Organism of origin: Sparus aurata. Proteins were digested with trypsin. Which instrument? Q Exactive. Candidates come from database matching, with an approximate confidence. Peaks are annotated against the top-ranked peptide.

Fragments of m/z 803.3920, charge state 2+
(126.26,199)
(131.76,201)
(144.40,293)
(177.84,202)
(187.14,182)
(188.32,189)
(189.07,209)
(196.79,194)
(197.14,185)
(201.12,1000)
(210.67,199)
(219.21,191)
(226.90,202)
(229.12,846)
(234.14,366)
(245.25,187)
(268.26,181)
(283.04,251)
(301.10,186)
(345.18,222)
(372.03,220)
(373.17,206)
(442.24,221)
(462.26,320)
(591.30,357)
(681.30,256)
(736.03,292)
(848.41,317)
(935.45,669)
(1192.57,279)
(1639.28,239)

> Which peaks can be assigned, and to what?
234.14 [y(2) +SK]; 462.26 [y(4) +VE]; 591.30 [y(5) +E]; 848.41 [y(7) +WA]; 935.45 [y(8) +S]; 1192.57 [y(11) +GSL]; 229.12 [b(2) +DL]; 345.18 [y(3)-H2O]; 201.12 [a(2)]

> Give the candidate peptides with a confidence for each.
DLANGSLSWAEVESK 99%